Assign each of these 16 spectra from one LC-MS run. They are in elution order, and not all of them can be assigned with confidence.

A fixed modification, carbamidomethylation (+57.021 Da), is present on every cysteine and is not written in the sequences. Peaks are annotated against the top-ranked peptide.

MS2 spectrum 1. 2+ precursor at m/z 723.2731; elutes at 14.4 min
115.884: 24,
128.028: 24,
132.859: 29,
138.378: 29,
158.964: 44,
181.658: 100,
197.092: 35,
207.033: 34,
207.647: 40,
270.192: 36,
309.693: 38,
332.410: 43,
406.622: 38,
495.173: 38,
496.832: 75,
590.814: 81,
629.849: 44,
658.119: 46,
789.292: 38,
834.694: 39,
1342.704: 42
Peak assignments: no assignments
What it could be: no confident match

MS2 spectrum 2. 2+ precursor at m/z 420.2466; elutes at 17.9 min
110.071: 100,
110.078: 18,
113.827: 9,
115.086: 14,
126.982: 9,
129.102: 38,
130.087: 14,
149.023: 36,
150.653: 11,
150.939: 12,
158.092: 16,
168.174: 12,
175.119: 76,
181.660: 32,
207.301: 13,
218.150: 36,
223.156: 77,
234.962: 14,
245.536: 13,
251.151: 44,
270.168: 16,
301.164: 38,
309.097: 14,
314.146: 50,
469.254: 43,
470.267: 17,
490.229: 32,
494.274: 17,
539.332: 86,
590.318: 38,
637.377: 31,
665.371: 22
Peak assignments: 175.119 [y_1 +R]; 539.332 [y_5]; 270.168 [y_5²⁺]; 301.164 [b_3 +SGR]; 469.254 [b_5 +PA]; 665.371 [b_7 +PV]; 158.092 [y_1-NH3]; 637.377 [a_7]
What it could be:
1. SGRPAPVR (0.30)
2. another sequence or form (0.70)

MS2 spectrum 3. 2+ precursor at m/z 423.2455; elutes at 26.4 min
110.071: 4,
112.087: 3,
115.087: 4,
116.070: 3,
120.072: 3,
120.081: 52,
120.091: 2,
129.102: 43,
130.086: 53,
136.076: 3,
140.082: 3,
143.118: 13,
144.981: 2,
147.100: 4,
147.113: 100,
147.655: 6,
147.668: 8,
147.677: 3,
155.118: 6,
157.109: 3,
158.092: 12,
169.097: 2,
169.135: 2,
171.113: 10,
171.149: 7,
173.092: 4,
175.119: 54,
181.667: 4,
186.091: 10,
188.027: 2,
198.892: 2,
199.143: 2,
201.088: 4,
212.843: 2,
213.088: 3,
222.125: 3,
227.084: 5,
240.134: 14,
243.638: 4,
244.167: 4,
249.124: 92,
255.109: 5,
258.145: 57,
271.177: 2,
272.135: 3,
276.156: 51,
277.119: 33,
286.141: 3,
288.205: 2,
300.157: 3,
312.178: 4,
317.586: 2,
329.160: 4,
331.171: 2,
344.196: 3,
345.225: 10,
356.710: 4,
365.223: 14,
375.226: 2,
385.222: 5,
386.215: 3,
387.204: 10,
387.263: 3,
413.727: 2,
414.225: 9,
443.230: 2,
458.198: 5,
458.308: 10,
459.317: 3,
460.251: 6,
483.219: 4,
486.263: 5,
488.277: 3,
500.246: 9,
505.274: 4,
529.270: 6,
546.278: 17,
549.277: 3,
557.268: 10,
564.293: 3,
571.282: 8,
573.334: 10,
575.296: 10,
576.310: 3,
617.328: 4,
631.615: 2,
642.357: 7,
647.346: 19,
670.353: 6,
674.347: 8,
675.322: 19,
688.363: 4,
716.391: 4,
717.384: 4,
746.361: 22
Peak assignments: no assignments
What it could be: no reliable match
Seems to contain ions of: RLDDAVR (2+, m/z 422.74): 175.119 [y_1]; 345.225 [y_3]; 385.222 [b_3]; 460.251 [y_4]; 500.246 [b_4]; 571.282 [b_5]; 670.353 [b_6]; 688.363 [y_6]

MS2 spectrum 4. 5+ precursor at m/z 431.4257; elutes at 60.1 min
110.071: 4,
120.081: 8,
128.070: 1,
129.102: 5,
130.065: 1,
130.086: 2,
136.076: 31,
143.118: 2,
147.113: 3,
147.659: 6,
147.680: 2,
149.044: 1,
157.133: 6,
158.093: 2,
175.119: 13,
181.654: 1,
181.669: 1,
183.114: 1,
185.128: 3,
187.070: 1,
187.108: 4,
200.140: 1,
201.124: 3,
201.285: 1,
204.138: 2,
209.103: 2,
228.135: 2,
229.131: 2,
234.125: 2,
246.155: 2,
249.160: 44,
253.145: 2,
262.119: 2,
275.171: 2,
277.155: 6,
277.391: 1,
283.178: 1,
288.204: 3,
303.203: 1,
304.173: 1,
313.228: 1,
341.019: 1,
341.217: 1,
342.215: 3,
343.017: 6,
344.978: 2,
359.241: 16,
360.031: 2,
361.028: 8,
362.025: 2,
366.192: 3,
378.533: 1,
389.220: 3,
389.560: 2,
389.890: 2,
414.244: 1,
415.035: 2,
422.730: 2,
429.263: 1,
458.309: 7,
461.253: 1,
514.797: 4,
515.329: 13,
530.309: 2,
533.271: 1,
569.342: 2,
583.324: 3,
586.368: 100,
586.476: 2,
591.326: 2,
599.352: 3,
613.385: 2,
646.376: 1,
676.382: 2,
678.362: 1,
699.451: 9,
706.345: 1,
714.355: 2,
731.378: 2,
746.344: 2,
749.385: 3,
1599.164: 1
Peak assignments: 175.119 [y_1 +R]; 253.145 [y_4²⁺ +SSR]; 731.378 [y_6 +PE]; 366.192 [y_6²⁺]; 422.730 [y_7²⁺ +L]; 514.797 [y_9²⁺ +AL]; 583.324 [y_10²⁺ +H]; 389.220 [y_10³⁺]; 158.093 [y_1-NH3]; 714.355 [y_6-NH3]; 110.071 [immonium H]
What it could be:
1. SKAEAGDTDIHALLPESSRR (0.75)
2. another sequence or form (0.25)
Probably co-isolated: YIAGVLAR (2+, m/z 431.76): 246.155 [y_2]; 277.155 [b_2]; 359.241 [y_3]; 458.309 [y_4]; 515.329 [y_5]; 586.368 [y_6]; 699.451 [y_7]

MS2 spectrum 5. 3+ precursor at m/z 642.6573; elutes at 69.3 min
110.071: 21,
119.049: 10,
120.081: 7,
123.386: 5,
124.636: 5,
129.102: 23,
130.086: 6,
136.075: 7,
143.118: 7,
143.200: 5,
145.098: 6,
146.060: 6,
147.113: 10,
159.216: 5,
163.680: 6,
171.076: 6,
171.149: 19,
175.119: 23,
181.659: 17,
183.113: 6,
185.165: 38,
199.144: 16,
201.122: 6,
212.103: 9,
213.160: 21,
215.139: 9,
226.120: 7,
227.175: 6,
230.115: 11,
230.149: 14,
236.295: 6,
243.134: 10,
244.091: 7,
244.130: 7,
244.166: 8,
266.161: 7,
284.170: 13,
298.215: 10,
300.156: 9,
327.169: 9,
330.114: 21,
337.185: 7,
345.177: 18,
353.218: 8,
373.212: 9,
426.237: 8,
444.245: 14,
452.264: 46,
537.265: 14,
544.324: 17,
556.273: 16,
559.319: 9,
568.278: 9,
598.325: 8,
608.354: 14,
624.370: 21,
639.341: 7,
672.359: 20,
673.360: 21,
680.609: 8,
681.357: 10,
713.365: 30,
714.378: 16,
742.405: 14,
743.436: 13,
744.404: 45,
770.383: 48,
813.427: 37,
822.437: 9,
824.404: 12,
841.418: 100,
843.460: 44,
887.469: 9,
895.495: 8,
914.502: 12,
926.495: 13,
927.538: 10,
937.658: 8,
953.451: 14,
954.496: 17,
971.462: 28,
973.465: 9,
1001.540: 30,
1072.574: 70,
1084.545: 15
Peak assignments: no assignments
What it could be: no reliable match

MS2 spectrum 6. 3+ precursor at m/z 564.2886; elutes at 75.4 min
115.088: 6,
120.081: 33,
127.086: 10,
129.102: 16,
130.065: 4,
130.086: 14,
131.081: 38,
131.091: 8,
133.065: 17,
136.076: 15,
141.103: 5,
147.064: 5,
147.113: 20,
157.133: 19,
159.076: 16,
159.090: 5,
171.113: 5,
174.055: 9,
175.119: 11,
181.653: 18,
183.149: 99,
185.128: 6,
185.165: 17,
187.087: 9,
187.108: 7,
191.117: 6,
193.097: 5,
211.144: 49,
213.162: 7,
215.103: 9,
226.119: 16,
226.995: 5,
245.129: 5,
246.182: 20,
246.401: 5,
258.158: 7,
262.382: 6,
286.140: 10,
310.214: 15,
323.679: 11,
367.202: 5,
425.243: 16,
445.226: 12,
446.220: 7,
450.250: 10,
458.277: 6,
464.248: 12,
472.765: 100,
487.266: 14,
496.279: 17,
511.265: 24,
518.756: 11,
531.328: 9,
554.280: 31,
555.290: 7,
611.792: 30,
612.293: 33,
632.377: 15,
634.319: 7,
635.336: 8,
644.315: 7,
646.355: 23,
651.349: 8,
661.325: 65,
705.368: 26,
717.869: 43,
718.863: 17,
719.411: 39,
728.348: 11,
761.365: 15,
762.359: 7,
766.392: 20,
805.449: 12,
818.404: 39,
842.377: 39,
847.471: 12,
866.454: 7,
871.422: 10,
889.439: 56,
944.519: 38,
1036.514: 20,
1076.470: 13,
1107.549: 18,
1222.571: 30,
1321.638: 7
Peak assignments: no assignments
What it could be: no confident match
Seems to contain ions of: SAPLVDAFAGDDREVK (3+, m/z 563.95): 147.113 [y_1]; 159.076 [b_2]; 246.182 [y_2]; 531.328 [y_4]; 646.355 [y_5]; 818.404 [y_7]; 889.439 [y_8]; 1107.549 [y_10]; 1222.571 [y_11]; 1321.638 [y_12]

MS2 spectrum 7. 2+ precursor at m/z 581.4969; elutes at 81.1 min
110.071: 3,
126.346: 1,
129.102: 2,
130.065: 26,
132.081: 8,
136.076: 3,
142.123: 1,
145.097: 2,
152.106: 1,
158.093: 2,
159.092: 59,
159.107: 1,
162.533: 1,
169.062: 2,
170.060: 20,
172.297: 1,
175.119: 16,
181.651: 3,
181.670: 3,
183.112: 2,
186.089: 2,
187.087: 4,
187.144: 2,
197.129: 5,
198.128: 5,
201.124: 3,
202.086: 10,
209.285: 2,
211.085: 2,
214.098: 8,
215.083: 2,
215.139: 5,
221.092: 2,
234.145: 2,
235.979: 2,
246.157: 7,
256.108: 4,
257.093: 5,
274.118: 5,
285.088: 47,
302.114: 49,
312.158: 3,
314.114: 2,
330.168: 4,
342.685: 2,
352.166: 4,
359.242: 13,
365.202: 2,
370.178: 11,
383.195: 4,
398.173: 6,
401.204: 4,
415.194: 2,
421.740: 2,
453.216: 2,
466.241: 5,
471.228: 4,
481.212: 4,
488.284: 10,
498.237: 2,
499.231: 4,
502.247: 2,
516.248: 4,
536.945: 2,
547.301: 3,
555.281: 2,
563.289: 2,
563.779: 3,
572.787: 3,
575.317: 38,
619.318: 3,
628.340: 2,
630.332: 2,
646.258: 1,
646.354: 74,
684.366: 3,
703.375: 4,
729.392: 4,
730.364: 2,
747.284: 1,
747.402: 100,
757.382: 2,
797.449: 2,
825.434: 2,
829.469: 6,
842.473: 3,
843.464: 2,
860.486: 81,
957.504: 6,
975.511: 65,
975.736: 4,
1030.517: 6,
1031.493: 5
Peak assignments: no assignments
What it could be: unassigned
Seems to contain ions of: WDLTASELAR (2+, m/z 581.30): 175.119 [y_1]; 246.157 [y_2]; 302.114 [b_2]; 359.242 [y_3]; 488.284 [y_4]; 516.248 [b_4]; 575.317 [y_5]; 646.354 [y_6]; 747.402 [y_7]; 860.486 [y_8]; 975.511 [y_9]

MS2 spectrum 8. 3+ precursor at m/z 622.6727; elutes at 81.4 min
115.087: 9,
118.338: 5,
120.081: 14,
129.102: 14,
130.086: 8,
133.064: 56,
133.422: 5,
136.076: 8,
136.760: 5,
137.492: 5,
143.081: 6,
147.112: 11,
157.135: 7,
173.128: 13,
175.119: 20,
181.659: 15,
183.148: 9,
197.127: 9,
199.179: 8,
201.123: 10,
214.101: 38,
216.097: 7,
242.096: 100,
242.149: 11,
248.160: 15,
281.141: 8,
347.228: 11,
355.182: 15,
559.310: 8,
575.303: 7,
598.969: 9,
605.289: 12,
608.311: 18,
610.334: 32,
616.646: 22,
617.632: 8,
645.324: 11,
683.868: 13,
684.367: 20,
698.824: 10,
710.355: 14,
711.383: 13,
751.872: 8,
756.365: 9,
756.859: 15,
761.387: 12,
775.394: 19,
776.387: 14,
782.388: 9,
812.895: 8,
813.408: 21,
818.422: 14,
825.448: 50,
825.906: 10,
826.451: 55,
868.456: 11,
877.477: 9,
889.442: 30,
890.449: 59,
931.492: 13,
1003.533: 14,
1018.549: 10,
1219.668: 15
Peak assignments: no assignments
What it could be: no reliable match

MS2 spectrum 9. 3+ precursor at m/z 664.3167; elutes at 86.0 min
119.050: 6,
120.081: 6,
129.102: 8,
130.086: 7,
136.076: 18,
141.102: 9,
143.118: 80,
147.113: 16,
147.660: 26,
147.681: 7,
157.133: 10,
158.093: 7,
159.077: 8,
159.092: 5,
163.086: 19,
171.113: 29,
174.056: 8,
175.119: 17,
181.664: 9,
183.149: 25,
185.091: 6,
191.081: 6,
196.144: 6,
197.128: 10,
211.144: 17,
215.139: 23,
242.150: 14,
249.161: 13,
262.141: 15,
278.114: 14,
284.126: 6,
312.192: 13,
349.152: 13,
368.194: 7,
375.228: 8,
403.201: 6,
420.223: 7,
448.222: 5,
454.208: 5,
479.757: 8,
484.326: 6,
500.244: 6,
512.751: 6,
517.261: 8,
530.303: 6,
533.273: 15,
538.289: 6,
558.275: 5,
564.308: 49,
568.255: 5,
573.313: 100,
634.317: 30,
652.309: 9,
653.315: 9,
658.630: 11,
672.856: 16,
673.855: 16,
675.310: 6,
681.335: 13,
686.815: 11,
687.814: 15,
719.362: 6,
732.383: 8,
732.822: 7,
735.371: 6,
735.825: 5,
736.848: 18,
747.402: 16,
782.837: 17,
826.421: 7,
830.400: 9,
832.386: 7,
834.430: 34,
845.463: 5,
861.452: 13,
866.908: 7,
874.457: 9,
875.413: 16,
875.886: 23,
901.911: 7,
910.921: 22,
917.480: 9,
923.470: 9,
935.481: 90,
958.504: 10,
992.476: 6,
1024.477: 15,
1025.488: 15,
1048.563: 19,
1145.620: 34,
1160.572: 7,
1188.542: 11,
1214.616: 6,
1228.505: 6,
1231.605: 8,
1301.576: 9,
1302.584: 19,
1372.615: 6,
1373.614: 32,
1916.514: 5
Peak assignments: 448.222 [y_4]; 861.452 [y_9]; 1145.620 [y_12 +NLG]; 500.244 [b_5]; 1302.584 [b_12]; 159.077 [a_2]; 658.630 [prec-NH3³⁺]; 159.092 [immonium W]
What it could be:
1. ADIEACWNLGATVAAQLMG (0.55)
2. another sequence or form (0.45)

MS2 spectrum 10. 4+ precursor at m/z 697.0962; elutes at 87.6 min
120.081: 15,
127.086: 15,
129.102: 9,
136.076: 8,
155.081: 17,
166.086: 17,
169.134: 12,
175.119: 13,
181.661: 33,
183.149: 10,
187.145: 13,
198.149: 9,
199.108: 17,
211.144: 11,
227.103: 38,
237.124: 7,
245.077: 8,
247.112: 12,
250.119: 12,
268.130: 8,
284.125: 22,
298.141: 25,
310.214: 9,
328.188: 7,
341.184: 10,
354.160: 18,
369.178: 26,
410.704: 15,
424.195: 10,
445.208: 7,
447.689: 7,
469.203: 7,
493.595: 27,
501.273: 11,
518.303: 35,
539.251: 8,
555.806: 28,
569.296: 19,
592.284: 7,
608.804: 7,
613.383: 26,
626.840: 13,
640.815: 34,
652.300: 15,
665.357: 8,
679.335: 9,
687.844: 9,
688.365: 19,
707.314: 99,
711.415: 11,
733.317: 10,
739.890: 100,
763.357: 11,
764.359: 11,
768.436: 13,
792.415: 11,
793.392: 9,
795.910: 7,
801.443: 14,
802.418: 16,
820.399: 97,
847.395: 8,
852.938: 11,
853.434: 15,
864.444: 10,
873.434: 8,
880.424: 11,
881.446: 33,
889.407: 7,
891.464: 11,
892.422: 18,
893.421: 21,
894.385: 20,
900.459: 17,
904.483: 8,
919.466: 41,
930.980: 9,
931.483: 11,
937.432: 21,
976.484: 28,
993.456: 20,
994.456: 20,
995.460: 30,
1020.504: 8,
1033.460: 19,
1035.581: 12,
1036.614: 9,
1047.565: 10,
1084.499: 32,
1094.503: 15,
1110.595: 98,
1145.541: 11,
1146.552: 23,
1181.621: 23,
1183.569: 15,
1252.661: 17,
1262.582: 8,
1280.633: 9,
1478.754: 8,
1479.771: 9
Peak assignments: no assignments
What it could be: no confident match

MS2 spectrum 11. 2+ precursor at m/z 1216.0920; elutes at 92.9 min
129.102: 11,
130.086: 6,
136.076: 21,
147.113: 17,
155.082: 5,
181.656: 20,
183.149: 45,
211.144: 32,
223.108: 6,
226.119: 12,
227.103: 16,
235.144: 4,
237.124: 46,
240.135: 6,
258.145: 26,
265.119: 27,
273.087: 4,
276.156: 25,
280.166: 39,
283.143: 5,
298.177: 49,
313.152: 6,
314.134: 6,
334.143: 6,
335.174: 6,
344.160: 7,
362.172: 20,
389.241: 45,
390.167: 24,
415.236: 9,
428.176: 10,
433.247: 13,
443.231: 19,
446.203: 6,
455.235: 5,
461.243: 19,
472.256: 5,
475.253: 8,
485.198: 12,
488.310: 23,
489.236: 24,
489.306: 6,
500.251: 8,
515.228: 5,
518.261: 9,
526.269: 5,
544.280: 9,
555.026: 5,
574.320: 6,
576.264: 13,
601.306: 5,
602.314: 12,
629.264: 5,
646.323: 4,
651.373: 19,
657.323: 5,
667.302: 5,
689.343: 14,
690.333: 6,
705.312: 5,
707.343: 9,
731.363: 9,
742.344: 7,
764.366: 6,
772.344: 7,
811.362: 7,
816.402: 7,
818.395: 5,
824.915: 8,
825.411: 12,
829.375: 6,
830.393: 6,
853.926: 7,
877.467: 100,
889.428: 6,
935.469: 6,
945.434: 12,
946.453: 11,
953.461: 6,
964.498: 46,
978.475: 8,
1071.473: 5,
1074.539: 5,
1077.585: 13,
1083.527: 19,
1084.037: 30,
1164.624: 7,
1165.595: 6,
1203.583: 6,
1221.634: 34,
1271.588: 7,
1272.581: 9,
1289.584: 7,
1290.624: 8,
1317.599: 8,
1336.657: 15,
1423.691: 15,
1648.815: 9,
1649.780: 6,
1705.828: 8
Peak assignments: no assignments
What it could be: not identified
Seems to contain ions of: TYPLSYGPQSDGSLSPEYVIEK (2+, m/z 1215.59): 147.113 [y_1]; 265.119 [b_2]; 276.156 [y_2]; 362.172 [b_3]; 389.241 [y_3]; 475.253 [b_4]; 488.310 [y_4]; 651.373 [y_5]; 877.467 [y_7]; 964.498 [y_8]; 1077.585 [y_9]; 1221.634 [y_11]; 1336.657 [y_12]; 1423.691 [y_13]; 1648.815 [y_15]; 1705.828 [y_16]

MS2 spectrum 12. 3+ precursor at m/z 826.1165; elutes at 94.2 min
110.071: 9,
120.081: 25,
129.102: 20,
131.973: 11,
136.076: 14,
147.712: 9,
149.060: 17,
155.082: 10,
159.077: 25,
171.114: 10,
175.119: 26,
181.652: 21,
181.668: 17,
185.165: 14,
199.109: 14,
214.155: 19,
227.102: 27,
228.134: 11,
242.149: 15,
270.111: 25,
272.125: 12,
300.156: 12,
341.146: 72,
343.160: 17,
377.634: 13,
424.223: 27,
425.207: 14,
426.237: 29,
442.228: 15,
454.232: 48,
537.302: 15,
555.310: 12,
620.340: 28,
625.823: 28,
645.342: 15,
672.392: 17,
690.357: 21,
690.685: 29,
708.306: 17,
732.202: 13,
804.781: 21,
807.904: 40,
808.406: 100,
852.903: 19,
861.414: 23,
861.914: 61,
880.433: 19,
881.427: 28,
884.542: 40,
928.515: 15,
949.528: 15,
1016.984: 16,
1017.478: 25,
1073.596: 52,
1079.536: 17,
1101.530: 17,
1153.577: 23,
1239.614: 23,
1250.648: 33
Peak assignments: 424.223 [y_3 +YNK]; 620.340 [y_5 +PV]; 1153.577 [y_10]; 1250.648 [y_11 +P]; 625.823 [y_11²⁺]; 672.392 [b_6]; 884.542 [b_8 +IV]; 129.102 [y_1-H2O]; 1079.536 [y_9-NH3]; 120.081 [immonium F]; 136.076 [immonium Y]
What it could be:
1. KEISTIIVPSGTPGFTVEPVYNK (0.90)
Modifications: none
Mass error: +0.6 ppm
Share of listed intensity explained: 20%
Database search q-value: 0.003
Species: Mycobacterium tuberculosis
Order not fixed by the main ion series: K1-I6, I7-V8, P9-T12, G14-E18, P19-V20, Y21-K23

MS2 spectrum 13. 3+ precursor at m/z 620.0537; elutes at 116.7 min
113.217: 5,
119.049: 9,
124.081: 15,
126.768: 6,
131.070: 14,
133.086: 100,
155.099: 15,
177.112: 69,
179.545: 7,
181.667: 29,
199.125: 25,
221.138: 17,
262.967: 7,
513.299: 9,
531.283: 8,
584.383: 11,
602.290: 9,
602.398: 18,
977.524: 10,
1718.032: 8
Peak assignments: no assignments
What it could be: no confident match

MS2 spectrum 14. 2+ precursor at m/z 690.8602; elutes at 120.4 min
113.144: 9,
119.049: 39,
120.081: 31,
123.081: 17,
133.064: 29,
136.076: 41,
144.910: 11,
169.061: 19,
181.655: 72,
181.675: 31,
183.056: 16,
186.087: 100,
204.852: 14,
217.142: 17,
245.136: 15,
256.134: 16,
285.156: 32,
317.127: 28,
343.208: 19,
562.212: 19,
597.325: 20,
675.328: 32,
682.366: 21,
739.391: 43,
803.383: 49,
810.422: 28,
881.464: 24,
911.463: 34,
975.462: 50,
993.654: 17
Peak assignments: no assignments
What it could be: unknown

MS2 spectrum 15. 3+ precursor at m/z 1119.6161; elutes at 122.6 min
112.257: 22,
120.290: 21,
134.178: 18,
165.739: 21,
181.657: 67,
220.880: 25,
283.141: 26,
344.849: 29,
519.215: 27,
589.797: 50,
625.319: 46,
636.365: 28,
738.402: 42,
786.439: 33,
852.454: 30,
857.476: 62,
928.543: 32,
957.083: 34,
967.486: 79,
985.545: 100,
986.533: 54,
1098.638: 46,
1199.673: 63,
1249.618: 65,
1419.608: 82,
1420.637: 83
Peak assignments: no assignments
What it could be: no reliable match

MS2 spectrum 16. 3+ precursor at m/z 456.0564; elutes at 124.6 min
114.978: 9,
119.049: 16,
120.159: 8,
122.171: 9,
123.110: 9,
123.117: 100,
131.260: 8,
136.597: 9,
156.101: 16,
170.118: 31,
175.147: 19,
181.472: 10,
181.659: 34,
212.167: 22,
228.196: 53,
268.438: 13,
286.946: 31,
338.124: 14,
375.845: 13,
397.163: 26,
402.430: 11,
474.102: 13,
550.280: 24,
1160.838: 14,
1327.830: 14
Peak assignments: no assignments
What it could be: no peptide assigned

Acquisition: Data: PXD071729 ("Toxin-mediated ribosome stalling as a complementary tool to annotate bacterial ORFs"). The sample is from Mycobacterium tuberculosis H37Rv. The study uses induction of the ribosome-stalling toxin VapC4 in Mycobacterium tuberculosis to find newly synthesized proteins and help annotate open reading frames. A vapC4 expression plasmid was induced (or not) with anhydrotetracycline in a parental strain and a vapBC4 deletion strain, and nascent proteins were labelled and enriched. Enzymatic digestion was performed using trypsin. Spectrometer: Orbitrap Eclipse.